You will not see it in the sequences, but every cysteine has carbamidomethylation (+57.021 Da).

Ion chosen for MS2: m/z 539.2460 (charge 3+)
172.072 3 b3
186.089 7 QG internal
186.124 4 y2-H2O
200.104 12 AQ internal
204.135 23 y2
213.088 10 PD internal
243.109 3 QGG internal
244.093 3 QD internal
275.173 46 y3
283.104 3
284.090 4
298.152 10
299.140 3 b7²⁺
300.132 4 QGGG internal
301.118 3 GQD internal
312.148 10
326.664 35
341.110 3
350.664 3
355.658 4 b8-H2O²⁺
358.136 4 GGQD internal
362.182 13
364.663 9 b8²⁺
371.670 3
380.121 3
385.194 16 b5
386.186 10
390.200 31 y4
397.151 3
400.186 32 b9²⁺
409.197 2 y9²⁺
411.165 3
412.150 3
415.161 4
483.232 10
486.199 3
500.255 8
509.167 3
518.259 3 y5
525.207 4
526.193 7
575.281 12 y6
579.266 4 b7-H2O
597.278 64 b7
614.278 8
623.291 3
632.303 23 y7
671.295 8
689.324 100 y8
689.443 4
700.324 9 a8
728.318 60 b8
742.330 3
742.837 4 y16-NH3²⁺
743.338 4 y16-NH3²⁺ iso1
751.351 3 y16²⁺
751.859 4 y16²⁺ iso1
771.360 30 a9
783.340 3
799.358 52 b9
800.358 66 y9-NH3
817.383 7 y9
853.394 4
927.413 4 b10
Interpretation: GGGGRPDMAQGGGQDAGK
Reliability: 99%
Modifications: none | Elemental formula: C62H102N24O25S | Precursor error: -0.4 ppm | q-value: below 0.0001 | Observed mass: 1614.716 Da | Residues whose order the peaks leave open: G4-R5, P6-D7, G17-K18

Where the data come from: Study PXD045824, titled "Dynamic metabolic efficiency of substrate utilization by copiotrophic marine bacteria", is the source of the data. Species listed for the study: Alteromonas macleodii and Ruegeria pomeroyi DSS-3. Experimental condition: strain: DSS-3; material: cells; medium: acetate. Peptides were produced with trypsin as the protease. The instrument in this experiment was Orbitrap Fusion.